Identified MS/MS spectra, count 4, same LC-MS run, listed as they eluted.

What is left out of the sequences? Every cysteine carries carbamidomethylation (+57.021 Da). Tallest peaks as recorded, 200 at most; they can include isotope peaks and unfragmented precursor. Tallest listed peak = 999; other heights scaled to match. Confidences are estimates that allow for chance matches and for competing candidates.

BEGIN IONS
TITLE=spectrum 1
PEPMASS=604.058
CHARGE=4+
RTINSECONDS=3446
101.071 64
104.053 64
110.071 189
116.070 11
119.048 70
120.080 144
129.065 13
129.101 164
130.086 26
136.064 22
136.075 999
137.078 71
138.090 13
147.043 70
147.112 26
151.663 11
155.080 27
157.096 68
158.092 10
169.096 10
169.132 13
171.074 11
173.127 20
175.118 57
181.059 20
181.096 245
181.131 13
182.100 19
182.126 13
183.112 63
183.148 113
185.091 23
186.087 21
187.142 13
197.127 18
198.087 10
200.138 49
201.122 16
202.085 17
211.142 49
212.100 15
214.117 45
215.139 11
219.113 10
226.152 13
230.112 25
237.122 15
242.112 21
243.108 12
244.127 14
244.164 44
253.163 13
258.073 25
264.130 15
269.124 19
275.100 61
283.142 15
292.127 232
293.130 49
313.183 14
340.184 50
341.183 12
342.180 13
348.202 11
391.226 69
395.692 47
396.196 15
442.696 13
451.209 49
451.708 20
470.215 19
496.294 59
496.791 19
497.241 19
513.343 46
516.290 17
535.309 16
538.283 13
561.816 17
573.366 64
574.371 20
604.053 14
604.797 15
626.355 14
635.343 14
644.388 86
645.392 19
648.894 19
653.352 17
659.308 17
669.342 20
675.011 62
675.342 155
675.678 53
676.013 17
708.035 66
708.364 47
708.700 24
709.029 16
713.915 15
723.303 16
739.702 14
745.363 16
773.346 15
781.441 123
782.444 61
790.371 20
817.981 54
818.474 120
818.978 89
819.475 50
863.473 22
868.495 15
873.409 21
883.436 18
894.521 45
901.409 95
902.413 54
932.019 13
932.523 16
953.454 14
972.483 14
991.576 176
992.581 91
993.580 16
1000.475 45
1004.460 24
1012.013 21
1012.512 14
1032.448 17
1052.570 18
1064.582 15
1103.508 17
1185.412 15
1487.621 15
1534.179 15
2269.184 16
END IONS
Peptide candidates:
- YQVPERFEGGQMPLHMRLPK, almost certain, 99%
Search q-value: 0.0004 | Protein match: Large ribosomal subunit protein uL15 (rplO, P46787) | Location: 47-66 | Neutral mass: 2412.203 Da
Peak identities: {"136.08": "imm. Y", "292.13": "b2", "110.07": "imm. H", "991.58": "y8", "129.10": "y1-H2O", "120.08": "imm. F", "781.44": "y6", "183.15": "int. PL-CO", "992.58": "y8 M+1", "644.39": "y5", "137.08": "imm. Y M+1", "391.23": "y6++", "708.04": "y18+++", "101.07": "imm. Q", "104.05": "imm. M", "675.01": "y17+++", "782.44": "y6 M+1", "275.10": "b2-NH3", "496.29": "y8++", "211.14": "int. PL", "293.13": "b2 M+1", "708.36": "y18+++ M+1", "513.34": "y4", "894.52": "y7", "244.16": "y2", "147.11": "y1", "130.09": "y1-NH3", "708.70": "y18+++ M+2", "1012.01": "y17++", "186.09": "int. GQ", "645.39": "y5 M+1", "197.13": "int. VP", "561.82": "y9++", "659.31": "int. PERFE", "709.03": "y18+++ M+3", "993.58": "y8 M+2", "264.13": "a2", "635.34": "int. PLHMR", "1012.51": "y17++ M+1", "604.05": "parent++++", "226.15": "y2-H2O", "169.13": "int. VP-CO", "342.18": "int. MPL", "243.11": "int. GGQ", "348.20": "int. PLH", "158.09": "int. GQ-CO"}

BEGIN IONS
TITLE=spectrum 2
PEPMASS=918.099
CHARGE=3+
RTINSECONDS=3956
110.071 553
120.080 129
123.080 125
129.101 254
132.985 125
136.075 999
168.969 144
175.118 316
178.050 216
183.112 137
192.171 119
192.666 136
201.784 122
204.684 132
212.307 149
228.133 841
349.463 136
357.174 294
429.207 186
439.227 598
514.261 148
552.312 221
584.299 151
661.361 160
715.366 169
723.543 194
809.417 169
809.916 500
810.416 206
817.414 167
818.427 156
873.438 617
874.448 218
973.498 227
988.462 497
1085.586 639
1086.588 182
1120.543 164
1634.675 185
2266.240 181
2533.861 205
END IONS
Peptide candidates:
- AGVVQEVSADYITTTNDDGTYITYR, highly likely, 90%
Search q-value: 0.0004 | Protein match: DNA-directed RNA polymerase subunit beta (rpoB, Q9L0L0) | Location: 633-657 | Neutral mass: 2751.275 Da
Peak identities: {"136.08": "imm. Y", "228.13": "b3", "873.44": "y7", "439.23": "y3", "988.46": "y8", "175.12": "y1", "357.17": "int. VQE", "552.31": "y4", "874.45": "y7 M+1", "715.37": "y5", "584.30": "b6"}

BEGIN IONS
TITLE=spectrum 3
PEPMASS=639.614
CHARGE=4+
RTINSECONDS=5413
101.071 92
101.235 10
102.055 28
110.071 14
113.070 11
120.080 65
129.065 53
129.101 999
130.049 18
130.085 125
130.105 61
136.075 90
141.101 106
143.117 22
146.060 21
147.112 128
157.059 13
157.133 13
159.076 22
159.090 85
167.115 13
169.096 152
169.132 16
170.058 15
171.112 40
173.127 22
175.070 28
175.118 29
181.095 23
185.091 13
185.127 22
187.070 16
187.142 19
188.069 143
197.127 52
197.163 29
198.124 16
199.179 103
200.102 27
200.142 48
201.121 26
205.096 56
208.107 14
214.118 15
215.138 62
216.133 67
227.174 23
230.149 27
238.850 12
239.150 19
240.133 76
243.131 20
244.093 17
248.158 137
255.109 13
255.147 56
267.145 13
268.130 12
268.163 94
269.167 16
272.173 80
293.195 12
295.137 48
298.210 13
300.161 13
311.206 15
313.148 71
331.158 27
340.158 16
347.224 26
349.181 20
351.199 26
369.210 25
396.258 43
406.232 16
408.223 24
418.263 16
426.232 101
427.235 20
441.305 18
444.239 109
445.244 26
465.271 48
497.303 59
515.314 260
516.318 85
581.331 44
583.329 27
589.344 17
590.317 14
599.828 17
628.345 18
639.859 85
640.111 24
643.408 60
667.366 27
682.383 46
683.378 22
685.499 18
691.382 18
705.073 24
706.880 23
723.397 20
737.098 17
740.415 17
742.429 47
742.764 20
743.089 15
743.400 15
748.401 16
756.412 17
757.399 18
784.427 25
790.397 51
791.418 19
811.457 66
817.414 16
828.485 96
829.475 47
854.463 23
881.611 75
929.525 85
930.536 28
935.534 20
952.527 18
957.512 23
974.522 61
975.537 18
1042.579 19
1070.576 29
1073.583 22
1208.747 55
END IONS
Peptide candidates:
- DSKLIEGAIRDLTTITGQKPAVTK, almost certain, 99%
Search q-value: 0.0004 | Protein match: Large ribosomal subunit protein uL5 (rplE, Q9L0C8) | Location: 51-74 | Neutral mass: 2554.427 Da
Peak identities: {"129.10": "y1-H2O", "515.31": "y5", "248.16": "y2", "147.11": "y1", "130.09": "y1-NH3", "444.24": "b4", "426.23": "b4-H2O", "828.49": "y8", "268.16": "int. PAV", "101.07": "imm. Q", "516.32": "y5 M+1", "929.53": "y9", "313.15": "b3-H2O", "811.46": "y8-NH3", "215.14": "y6+++", "130.11": "y1-H2O M+1", "643.41": "y6", "497.30": "y5-H2O", "465.27": "y9++", "742.43": "y21+++", "581.33": "y16+++", "396.26": "int. KPAV", "930.54": "y9 M+1", "175.07": "a2", "102.06": "imm. E", "331.16": "b3", "230.15": "y2-H2O", "445.24": "b4 M+1", "347.22": "y3", "201.12": "y4-NH3++", "369.21": "int. PAVT", "706.88": "b13++", "935.53": "y18++", "427.24": "b4-H2O M+1", "742.76": "y21+++ M+1", "757.40": "b14++", "599.83": "b11++", "748.40": "b14-H2O++", "418.26": "y4", "269.17": "int. PAV M+1", "406.23": "y8-NH3++"}

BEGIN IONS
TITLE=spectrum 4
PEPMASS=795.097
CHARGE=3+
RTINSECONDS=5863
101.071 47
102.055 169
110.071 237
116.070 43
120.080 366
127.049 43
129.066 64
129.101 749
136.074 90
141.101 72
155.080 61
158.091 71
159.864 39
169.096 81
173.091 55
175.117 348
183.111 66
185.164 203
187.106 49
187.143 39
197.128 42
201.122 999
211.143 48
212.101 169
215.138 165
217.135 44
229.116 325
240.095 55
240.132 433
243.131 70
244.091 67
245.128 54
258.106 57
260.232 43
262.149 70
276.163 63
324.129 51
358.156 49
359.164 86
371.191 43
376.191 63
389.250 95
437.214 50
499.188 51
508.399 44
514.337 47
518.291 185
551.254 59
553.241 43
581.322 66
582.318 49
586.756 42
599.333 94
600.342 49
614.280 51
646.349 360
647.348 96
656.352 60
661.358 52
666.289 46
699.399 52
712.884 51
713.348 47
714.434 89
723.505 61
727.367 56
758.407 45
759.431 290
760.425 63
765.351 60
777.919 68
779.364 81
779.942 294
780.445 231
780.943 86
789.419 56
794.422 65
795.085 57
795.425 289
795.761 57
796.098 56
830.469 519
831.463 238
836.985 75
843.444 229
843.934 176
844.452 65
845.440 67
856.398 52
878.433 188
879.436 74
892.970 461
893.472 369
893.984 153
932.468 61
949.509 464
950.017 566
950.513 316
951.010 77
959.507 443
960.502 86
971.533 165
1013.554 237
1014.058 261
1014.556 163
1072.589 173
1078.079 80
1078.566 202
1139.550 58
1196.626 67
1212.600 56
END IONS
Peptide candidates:
- DLEKLVGRDGEVLEALQELTR, almost certain, 99%
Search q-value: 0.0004 | Protein match: Jag (jag, Q7BUY9) | Location: 64-84 | Neutral mass: 2382.269 Da
Peak identities: {"201.12": "a2", "950.02": "y17++ M+1", "830.47": "y7", "949.51": "y17++", "892.97": "y16++", "959.51": "y8", "893.47": "y16++ M+1", "646.35": "y5", "175.12": "y1", "229.12": "b2", "950.51": "y17++ M+2", "759.43": "y6", "1014.06": "y18++ M+1", "1013.55": "y18++", "843.44": "y15++", "518.29": "y4", "1072.59": "y9", "102.06": "imm. E", "215.14": "int. LT", "1014.56": "y18++ M+2", "647.35": "y5 M+1", "389.25": "y3", "599.33": "b5", "960.50": "y8 M+1", "1078.08": "y19++", "951.01": "y17++ M+3", "158.09": "y1-NH3", "243.13": "int. LE", "581.32": "b5-H2O", "276.16": "y2", "656.35": "b12++", "258.11": "int. QE", "1212.60": "b11", "789.42": "parent-NH3+++", "240.10": "int. QE-H2O", "712.88": "b13++", "600.34": "b5 M+1", "358.16": "b3", "101.07": "imm. Q", "371.19": "int. LQE", "197.13": "int. LT-H2O", "187.14": "int. LT-CO"}

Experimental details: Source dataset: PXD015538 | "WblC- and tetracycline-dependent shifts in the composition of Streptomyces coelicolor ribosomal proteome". The sample was prepared from Streptomyces coelicolor A3(2). The study tests whether the antibiotic-responsive transcription factor WblC (WhiB7) changes the protein composition of ribosomes during tetracycline stress in Streptomyces coelicolor. 70S ribosome fractions from untreated wild type, tetracycline-treated wild type and tetracycline-treated ΔwblC cells were compared by label-free quantitative proteomics. Proteolysis: trypsin. How were the spectra acquired? On Q Exactive, using HCD.